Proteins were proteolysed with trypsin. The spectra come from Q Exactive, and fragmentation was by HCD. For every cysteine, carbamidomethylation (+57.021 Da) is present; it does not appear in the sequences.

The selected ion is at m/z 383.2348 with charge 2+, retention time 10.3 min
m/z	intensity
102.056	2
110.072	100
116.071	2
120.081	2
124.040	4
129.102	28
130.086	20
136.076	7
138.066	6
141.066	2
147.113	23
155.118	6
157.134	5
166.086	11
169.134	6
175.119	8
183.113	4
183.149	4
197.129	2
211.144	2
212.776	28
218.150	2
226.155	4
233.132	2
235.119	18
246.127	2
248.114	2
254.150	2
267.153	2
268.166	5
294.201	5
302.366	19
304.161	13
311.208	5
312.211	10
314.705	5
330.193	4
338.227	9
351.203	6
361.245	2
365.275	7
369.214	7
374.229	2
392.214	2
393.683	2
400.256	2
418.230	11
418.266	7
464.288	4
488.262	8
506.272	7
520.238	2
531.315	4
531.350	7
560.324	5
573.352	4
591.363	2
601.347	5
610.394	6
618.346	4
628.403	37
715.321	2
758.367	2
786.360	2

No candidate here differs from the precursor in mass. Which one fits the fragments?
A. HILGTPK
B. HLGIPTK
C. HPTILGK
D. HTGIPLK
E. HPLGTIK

Choice E, HPLGTIK. How many b and y ions match? 3 for A, 3 for B, 5 for C, 4 for D and 8 for E.

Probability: 99%
Fragment assignments: 110.072 -> imm. H, 129.102 -> y1-H2O, 130.086 -> y1-NH3, 147.113 -> y1, 183.149 -> internal-PL-CO, 211.144 -> internal-PL, 235.119 -> b2, 268.166 -> internal-PLG, 314.705 -> y6^2+, 330.193 -> b3-H2O, 361.245 -> y3, 369.214 -> internal-PLGT, 374.229 -> prec-H2O^2+, 400.256 -> y4-H2O, 418.266 -> y4, 488.262 -> b5-H2O, 506.272 -> b5, 531.350 -> y5, 601.347 -> b6-H2O, 610.394 -> y6-H2O, 628.403 -> y6